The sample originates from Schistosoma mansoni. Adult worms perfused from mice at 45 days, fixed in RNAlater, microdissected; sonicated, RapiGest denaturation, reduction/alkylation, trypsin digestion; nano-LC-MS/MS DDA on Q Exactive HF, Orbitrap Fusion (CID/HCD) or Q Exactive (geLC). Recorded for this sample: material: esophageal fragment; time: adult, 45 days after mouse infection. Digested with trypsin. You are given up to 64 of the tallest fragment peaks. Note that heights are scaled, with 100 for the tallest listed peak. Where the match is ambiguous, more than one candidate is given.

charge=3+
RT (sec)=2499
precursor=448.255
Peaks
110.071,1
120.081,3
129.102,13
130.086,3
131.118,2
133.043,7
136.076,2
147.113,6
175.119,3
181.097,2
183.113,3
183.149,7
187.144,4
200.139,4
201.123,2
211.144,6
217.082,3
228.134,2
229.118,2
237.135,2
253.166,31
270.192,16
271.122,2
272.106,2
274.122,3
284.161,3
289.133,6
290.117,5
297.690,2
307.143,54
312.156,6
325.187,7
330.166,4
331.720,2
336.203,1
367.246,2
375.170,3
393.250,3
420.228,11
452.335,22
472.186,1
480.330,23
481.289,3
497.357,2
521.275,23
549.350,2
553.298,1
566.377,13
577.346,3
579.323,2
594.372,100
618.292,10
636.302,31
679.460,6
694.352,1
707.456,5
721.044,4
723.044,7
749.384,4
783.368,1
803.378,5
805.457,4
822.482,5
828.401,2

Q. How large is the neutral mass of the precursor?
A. 1341.743 Da [(m/z − 1.00728) × 3].

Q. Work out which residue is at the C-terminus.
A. Lysine (K)

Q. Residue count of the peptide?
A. The peptide is 11 residues long.

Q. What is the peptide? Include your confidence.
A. LRPLNIDTIC(+57.02)K
Estimated probability: 99%
Close rivals: -

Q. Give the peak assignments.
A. 129.102 y1-H2O | 130.086 y1-NH3 | 133.043 imm(C(cam)) | 147.113 y1 | 175.119 b3-H2O++ | 183.149 internal PL-CO | 200.139 internal LN-CO | 201.123 internal ID-CO | 211.144 internal PL | 217.082 internal DT | 228.134 internal LN | 229.118 internal ID | 253.166 b2-NH3 | 270.192 b2 | 274.122 internal IC(+57.02) | 289.133 y2-H2O | 290.117 y2-NH3 | 297.690 b5++ | 307.143 y2 | 312.156 internal IDT-H2O | 325.187 internal PLN | 330.166 internal IDT | 367.246 b3 | 375.170 internal TIC(+57.02) | 420.228 y3 | 452.335 a4 | 480.330 b4 | 481.289 internal RPLN | 521.275 y4 | 553.298 internal PLNID | 566.377 a5 | 577.346 b5-NH3 | 594.372 b5 | 618.292 y5-H2O | 636.302 y5 | 679.460 a6 | 707.456 b6 | 749.384 y6 | 805.457 b7-NH3 | 822.482 b7

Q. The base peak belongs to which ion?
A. The annotation at m/z 594.372 is b5, which stands for the first 5 residues (LRPLN), charge 1+.

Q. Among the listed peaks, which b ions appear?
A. b2, b3, b4, b5, b6 and b7.

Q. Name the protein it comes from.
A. Hsp90 chaperone protein kinase-targeting subunit (G4LZY4), residues 111 to 121.

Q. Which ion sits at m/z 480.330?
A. The peak at m/z 480.330 comes from b4, that is, the first 4 residues (LRPL), charge 1+.